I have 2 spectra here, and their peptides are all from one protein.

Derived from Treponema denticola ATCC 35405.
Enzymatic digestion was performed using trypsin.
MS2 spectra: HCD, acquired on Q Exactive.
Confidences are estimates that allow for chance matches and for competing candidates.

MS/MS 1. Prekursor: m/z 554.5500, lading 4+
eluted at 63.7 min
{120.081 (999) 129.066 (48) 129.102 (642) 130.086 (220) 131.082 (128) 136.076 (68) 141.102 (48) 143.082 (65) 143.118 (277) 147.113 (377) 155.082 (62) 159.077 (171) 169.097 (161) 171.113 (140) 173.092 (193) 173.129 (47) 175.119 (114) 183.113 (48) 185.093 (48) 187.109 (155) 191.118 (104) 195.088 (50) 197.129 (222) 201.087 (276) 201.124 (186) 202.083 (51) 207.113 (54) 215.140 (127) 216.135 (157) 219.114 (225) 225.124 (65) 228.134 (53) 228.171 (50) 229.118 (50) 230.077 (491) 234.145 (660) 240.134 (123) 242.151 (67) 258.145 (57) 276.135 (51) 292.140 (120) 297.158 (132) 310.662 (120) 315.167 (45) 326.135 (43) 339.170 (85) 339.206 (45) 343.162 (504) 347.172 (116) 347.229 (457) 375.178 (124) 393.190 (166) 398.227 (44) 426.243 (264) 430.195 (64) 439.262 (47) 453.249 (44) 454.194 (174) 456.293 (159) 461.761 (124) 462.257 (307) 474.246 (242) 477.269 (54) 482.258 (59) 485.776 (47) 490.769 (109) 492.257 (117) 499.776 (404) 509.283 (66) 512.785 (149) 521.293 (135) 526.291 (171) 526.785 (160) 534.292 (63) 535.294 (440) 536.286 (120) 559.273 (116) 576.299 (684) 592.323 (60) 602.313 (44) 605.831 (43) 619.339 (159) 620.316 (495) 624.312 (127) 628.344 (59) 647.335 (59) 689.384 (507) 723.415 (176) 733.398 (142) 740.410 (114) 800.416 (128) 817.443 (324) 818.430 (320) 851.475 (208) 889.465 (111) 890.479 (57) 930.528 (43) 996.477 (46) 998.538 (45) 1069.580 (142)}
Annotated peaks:
120.081 imm(F)
129.102 y1-H2O+
130.086 y1-NH3+
131.082 internal SA-CO
143.082 internal AA
143.118 internal AV-CO
147.113 y1+
159.077 internal SA
169.097 internal VS-H2O
171.113 internal AV
173.092 internal AE-CO
173.129 internal LS-CO
183.113 internal LS-H2O
187.109 internal VS
191.118 internal FA-CO
195.088 internal HG
197.129 internal TI-H2O
201.087 internal AE
201.124 internal LS
202.083 internal ND-CO
215.140 internal TI
216.135 y2-H2O+
219.114 internal FA
228.134 internal IN
228.171 b2+
229.118 internal DL
230.077 internal ND
234.145 y2+
240.134 internal AVS-H2O
242.151 internal IQ
258.145 internal AVS
276.135 internal QF
297.158 b6-NH3++
343.162 internal IND
347.172 internal QFA
347.229 y3+
426.243 b8++
430.195 internal NDLS
462.257 y4+
490.769 b9-H2O++
492.257 b5-NH3+
499.776 b9++
509.283 b5+
526.291 b10-H2O++
526.785 b10-NH3++
535.294 b10++
559.273 y5-NH3+
576.299 y5+
592.323 b6-H2O+
619.339 b12-H2O++
628.344 b12++
689.384 y6+
723.415 b7+
800.416 y7-H2O+
818.430 y7+
851.475 b8+
889.465 y8+
998.538 b9+
1069.580 b10+
ID: VKHGSTIQFAVSAAEINDLSK 99%

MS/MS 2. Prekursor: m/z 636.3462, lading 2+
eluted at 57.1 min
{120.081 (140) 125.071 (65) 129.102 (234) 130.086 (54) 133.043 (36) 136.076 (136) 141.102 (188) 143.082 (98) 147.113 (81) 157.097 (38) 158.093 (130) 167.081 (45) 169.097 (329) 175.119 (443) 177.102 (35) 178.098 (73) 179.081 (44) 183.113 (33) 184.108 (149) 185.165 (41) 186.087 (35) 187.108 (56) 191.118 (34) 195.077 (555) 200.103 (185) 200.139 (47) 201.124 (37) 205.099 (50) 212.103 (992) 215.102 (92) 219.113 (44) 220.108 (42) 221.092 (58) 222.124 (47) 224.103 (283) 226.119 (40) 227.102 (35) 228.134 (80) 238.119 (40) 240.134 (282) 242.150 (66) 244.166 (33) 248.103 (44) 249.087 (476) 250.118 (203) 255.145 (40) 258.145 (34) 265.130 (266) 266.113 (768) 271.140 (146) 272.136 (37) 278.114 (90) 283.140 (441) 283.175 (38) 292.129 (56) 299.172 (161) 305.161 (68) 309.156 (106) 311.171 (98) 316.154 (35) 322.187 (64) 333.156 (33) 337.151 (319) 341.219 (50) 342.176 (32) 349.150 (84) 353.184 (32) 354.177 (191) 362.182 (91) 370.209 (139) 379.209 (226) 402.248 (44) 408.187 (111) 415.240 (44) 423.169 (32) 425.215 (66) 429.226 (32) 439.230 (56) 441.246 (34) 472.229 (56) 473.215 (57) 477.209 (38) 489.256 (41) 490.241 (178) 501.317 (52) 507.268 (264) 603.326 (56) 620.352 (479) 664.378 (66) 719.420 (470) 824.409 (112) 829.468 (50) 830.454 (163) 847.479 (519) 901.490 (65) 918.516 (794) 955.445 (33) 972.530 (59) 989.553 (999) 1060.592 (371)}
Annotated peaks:
120.081 imm(F)
141.102 internal PA-CO
143.082 internal AA
158.093 y1-NH3+
169.097 internal PA
175.119 y1+
177.102 internal GF-CO
184.108 a2+
186.087 internal QG
195.077 b2-NH3+
200.103 internal AQ
200.139 internal QV-CO
205.099 internal GF
212.103 b2+
228.134 internal QV
240.134 internal PAA
242.150 internal IQ
255.145 a3+
265.130 b3-H2O+
266.113 b3-NH3+
271.140 internal AAQ
283.140 b3+
299.172 internal AQV
305.161 y2-NH3+
311.171 internal PAAA
322.187 y2+
333.156 internal QGF
337.151 b4-NH3+
341.219 internal QVI
342.176 internal AAAQ
354.177 b4+
362.182 y3-NH3+
370.209 internal AAQV
379.209 y3+
408.187 b5-NH3+
425.215 b5+
439.230 internal PAAAQ
489.256 y4-H2O+
490.241 y4-NH3+
507.268 y4+
603.326 y5-NH3+
620.352 y5+
719.420 y6+
830.454 y7-NH3+
847.479 y7+
901.490 y8-NH3+
918.516 y8+
972.530 y9-NH3+
989.553 y9+
1060.592 y10+
ID: NPAAAQVIQGFR 99%

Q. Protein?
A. Uncharacterized protein (TDE_0843, Q73PF6).

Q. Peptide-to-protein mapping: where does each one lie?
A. NPAAAQVIQGFR (119-130), VKHGSTIQFAVSAAEINDLSK (293-313).

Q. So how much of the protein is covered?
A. Covered residues: 33/341 (10%).